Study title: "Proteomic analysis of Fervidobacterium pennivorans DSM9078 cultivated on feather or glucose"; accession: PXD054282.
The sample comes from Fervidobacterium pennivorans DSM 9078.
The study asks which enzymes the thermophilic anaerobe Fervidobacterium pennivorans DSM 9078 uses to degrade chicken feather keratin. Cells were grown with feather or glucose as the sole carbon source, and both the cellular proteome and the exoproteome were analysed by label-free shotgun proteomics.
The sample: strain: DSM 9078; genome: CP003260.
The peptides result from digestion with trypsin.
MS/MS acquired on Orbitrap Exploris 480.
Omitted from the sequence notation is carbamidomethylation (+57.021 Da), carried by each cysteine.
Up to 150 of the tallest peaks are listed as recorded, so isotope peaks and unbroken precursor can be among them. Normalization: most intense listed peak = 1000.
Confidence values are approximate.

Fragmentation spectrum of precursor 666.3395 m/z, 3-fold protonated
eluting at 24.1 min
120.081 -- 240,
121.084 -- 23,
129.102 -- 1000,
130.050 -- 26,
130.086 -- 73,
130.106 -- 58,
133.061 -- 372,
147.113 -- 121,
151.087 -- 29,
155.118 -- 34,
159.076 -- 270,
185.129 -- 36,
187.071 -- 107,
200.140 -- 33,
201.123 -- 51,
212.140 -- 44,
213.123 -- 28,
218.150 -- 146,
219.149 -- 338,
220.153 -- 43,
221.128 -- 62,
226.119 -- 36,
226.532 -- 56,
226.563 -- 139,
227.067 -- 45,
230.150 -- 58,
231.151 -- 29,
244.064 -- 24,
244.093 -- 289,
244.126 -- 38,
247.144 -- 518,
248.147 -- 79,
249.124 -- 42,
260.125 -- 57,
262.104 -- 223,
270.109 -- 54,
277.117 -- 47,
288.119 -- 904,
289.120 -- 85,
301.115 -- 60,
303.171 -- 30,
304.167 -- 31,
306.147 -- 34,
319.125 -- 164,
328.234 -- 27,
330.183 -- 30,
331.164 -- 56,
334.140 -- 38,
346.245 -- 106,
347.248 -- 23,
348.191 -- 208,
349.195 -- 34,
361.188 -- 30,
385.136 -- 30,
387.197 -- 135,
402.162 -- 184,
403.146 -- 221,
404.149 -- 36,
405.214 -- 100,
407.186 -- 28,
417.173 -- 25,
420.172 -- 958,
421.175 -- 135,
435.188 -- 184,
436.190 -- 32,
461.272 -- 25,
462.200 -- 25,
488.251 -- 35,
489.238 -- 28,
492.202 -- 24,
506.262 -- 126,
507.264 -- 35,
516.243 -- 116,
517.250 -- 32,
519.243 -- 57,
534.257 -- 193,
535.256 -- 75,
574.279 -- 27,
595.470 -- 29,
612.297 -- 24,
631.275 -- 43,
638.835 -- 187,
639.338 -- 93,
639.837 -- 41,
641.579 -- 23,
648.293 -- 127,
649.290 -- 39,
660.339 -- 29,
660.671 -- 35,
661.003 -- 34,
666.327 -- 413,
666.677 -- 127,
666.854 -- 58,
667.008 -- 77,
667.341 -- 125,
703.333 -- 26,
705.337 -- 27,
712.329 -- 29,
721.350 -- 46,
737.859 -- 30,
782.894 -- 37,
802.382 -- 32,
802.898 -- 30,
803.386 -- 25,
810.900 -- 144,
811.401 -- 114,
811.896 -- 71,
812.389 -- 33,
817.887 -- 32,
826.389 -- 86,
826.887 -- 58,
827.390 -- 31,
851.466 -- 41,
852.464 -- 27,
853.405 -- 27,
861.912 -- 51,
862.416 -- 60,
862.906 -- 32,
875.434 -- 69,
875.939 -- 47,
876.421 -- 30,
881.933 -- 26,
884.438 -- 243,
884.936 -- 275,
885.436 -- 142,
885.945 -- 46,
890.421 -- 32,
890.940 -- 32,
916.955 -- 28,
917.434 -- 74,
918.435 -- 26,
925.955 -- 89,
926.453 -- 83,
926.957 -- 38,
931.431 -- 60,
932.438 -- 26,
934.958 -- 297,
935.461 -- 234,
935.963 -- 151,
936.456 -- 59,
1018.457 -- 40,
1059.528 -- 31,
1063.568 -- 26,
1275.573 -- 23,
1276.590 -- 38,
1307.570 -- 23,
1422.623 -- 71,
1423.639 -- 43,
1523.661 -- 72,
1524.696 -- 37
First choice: KTFGTADGRPDYNLDKAK, 99%
Modified residues: none
Theoretical neutral mass: 1996.0014 Da
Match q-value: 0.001
Precursor neutral mass: 1995.997 Da
Order not shown by the fragments: G4-D7, G8-D11, Y12-N13
Annotation: 147.113 is y1, 218.150 is y2, 346.245 is y3, 461.272 is y4, 851.466 is y7, 638.835 is y11 2+, 810.900 is y15 2+, 884.438 is y16 2+, 934.958 is y17 2+, 230.150 is b2, 721.350 is b7, 712.329 is b13 2+, 826.389 is b15 2+, 925.955 is b17 2+, 129.102 is y1-H2O, 130.086 is y1-NH3, 200.140 is y2-H2O, 201.123 is y2-NH3, 328.234 is y3-H2O, 802.382 is y15-NH3 2+, 875.434 is y16-H2O 2+, 212.140 is b2-H2O, 213.123 is b2-NH3, 703.333 is b7-H2O, 916.955 is b17-H2O 2+, 660.339 is prec-H2O 3+, 244.093 is internal ADG, 270.109 is internal TAD-H2O, 288.119 is internal TAD, 306.147 is internal TFG, 120.081 is imm. F, 121.084 is imm. F iso1, 130.106 is y1-H2O iso1, 289.120 is internal TAD iso1, 347.248 is y3 iso1, 639.338 is y11 2+ iso1, 639.837 is y11 2+ iso2, 660.671 is prec-H2O 3+ iso1, 661.003 is prec-H2O 3+ iso2, 811.401 is y15 2+ iso1, 811.896 is y15 2+ iso2, 826.887 is b15 2+ iso1, 827.390 is b15 2+ iso2, 852.464 is y7 iso1, 875.939 is y16-H2O 2+ iso1, 884.936 is y16 2+ iso1, 885.436 is y16 2+ iso2, 885.945 is y16 2+ iso3, 926.453 is b17 2+ iso1, 926.957 is b17 2+ iso2, 935.461 is y17 2+ iso1, 935.963 is y17 2+ iso2